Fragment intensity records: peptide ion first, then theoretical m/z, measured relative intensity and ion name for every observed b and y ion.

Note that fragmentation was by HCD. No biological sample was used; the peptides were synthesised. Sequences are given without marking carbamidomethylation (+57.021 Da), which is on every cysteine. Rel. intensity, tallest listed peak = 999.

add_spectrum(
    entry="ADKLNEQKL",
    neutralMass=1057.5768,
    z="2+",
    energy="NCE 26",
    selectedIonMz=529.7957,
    ions={132.102: (320, "y_1+"), 260.197: (539, "y_2+"), 315.166: (260, "b_3+"), 388.255: (210, "y_3+"), 428.250: (549, "b_4+"), 436.764: (999, "y_7++"), 464.248: (270, "b_8++"), 494.277: (260, "y_8++"), 631.341: (569, "y_5+"), 671.336: (390, "b_6+"), 744.425: (759, "y_6+"), 799.394: (829, "b_7+")}
)

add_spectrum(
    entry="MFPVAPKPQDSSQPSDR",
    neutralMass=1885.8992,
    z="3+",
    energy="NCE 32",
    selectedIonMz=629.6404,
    ions={175.119: (239, "y_1+"), 237.619: (52, "y_4++"), 279.116: (208, "b_2+"), 290.146: (10, "y_2+"), 376.169: (21, "b_3+"), 377.178: (52, "y_3+"), 474.231: (448, "y_4+"), 475.237: (104, "b_4+"), 546.274: (21, "b_5+"), 558.749: (385, "y_10++"), 602.289: (62, "y_5+"), 622.797: (239, "y_11++"), 671.323: (624, "y_12++"), 689.321: (94, "y_6+"), 706.842: (999, "y_13++"), 707.345: (833, "b_13++"), 755.872: (21, "b_14++"), 756.376: (354, "y_14++"), 776.353: (177, "y_7+"), 804.902: (645, "y_15++"), 878.437: (31, "y_16++"), 891.380: (104, "y_8+"), 1019.439: (42, "y_9+"), 1116.492: (624, "y_10+"), 1244.587: (42, "y_11+"), 1341.639: (94, "y_12+"), 1412.676: (21, "y_13+")}
)

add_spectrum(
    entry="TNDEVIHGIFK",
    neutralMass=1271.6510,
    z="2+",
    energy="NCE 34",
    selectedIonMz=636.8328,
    ions={147.113: (509, "y_1+"), 216.098: (649, "b_2+"), 294.181: (669, "y_2+"), 331.125: (490, "b_3+"), 407.253: (160, "y_7++"), 460.167: (340, "b_4+"), 464.287: (859, "y_4+"), 529.287: (50, "y_9++"), 559.236: (130, "b_5+"), 586.309: (140, "y_10++"), 601.346: (999, "y_5+"), 714.430: (879, "y_6+"), 813.498: (529, "y_7+"), 866.400: (200, "b_8+"), 942.541: (310, "y_8+"), 979.484: (110, "b_9+"), 1057.568: (609, "y_9+"), 1171.611: (50, "y_10+")}
)

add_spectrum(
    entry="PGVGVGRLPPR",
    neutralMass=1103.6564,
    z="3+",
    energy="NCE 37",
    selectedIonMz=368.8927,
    ions={155.081: (450, "b_2+"), 175.119: (959, "y_1+"), 272.172: (200, "y_2+"), 312.185: (50, "b_7++"), 348.219: (60, "y_6++"), 369.224: (829, "y_3+"), 397.753: (50, "y_7++"), 426.264: (340, "y_8++"), 475.798: (190, "y_9++"), 482.309: (300, "y_4+"), 504.309: (999, "y_10++"), 695.431: (100, "y_6+"), 794.500: (20, "y_7+"), 833.499: (30, "b_9+"), 851.521: (100, "y_8+")}
)

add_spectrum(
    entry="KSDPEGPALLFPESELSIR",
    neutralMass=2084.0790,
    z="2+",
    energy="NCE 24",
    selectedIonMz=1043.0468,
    ions={331.161: (666, "b_3+"), 877.970: (999, "y_16++"), 930.489: (666, "y_8+"), 1077.557: (333, "y_9+")}
)

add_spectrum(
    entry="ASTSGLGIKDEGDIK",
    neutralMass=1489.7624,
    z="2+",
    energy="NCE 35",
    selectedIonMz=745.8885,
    ions={147.113: (759, "y_1+"), 159.076: (160, "b_2+"), 260.197: (999, "y_2+"), 375.224: (60, "y_3+"), 404.178: (50, "b_5+"), 432.245: (180, "y_4+"), 487.761: (60, "y_9++"), 517.262: (20, "b_6+"), 544.303: (60, "y_10++"), 561.288: (310, "y_5+"), 572.814: (120, "y_11++"), 574.283: (60, "b_7+"), 616.330: (190, "y_12++"), 666.854: (150, "y_13++"), 676.315: (340, "y_6+"), 687.367: (10, "b_8+"), 710.370: (100, "y_14++"), 804.410: (460, "y_7+"), 917.494: (150, "y_8+"), 930.489: (110, "b_10+"), 974.515: (719, "y_9+"), 1059.532: (50, "b_11+"), 1087.599: (130, "y_10+"), 1116.553: (20, "b_12+"), 1144.621: (250, "y_11+"), 1231.580: (579, "b_13+"), 1332.701: (40, "y_13+")}
)

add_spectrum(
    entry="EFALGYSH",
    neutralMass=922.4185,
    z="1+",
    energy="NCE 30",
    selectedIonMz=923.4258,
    ions={156.077: (739, "y_1+"), 243.109: (999, "y_2+"), 277.118: (160, "b_2+"), 348.155: (490, "b_3+"), 406.172: (310, "y_3+"), 463.194: (719, "y_4+"), 518.261: (110, "b_5+"), 576.278: (340, "y_5+"), 647.315: (220, "y_6+")}
)

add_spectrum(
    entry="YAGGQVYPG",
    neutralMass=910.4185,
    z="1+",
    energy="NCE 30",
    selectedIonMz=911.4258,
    ions={173.092: (449, "y_2+"), 235.108: (292, "b_2+"), 292.129: (180, "b_3+"), 336.155: (382, "y_3+"), 349.151: (202, "b_4+"), 477.209: (876, "b_5+"), 576.278: (999, "b_6+"), 739.341: (270, "b_7+"), 836.394: (22, "b_8+")}
)